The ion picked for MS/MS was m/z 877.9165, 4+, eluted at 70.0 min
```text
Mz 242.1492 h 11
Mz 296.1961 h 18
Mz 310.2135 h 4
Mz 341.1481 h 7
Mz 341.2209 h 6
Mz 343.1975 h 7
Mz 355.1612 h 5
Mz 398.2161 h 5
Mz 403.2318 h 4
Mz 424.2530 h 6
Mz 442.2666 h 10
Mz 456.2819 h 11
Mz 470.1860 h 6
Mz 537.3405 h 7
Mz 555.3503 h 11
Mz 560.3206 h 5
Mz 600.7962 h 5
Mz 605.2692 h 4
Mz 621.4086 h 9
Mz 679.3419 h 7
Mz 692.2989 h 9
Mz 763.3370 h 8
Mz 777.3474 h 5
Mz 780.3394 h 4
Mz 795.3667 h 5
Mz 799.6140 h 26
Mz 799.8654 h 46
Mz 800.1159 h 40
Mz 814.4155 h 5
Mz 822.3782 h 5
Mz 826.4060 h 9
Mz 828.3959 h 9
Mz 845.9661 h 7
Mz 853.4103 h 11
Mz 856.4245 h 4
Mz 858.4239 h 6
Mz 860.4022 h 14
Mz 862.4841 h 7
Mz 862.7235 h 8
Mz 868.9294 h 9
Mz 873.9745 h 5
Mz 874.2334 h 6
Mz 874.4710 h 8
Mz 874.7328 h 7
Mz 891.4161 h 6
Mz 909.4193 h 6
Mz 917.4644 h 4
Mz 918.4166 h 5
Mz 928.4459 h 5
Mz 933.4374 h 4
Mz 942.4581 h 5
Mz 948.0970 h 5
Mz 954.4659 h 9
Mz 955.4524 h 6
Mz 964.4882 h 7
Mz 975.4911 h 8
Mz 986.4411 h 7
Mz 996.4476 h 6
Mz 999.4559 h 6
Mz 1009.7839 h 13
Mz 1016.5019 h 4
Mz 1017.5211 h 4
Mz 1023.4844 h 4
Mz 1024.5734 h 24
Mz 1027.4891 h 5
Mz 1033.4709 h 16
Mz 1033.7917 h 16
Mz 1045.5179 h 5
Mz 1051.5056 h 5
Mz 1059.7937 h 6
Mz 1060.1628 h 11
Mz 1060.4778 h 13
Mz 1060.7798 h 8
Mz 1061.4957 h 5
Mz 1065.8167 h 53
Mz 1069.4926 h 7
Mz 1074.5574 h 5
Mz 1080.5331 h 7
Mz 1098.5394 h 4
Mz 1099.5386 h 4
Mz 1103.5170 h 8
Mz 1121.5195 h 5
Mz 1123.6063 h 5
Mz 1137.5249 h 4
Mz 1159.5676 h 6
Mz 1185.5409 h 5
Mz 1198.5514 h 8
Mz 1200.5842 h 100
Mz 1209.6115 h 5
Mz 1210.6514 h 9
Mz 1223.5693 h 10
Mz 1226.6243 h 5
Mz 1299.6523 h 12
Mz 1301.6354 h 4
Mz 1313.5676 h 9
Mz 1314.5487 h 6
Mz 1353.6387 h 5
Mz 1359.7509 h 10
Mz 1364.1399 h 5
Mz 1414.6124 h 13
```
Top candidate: VTIPAADDSYFTREEVATKTDEDQFFEQGAK
P(correct): 0.99
Mods: none
Calculated monoisotopic mass: 3507.6318 Da
Bond coverage: 15 of 30
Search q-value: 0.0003
Taxon: Ectocarpus siliculosus
Observed mass: 3507.637 Da
Stretches of unproven order: V1-T2, P4-A5, A6-D8, S9-Y10, F11-A17, T18-K19, F26-E27, Q28-A30
Fragment annotation: b3-H2O at 296.20, int(PAAD) at 355.16, y4 at 403.23, int(PAADD) at 470.19, y6 at 679.34, y13-NH3^2 at 763.34, y28^4 at 799.61, y28^4+i at 799.87, y28^4+2i at 800.12, y14^2 at 822.38, y7 at 826.41, y23^3 at 909.42, b17^2 at 933.44, y8 at 954.47, y26^3 at 1009.78, y18-H2O^2 at 1027.49, b10 at 1033.47, y28^3 at 1065.82, y9 at 1069.49, b20^2 at 1098.54, y29^3 at 1103.52, b30^3 at 1121.52, y10 at 1198.55, y11 at 1313.57, y12 at 1414.61

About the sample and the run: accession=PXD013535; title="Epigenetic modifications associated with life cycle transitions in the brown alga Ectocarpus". This sample is of Ectocarpus siliculosus origin. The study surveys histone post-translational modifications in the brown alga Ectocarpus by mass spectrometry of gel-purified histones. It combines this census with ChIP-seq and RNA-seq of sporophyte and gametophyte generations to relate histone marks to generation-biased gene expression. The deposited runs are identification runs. Recorded for this sample: strain: Ec32; material: histones from isolated nuclei; extract: acid-extracted histones, SDS-PAGE gel band, protease digest. Protease for the digest: trypsin. Fragmentation by HCD; spectra measured on Q Exactive HF-X.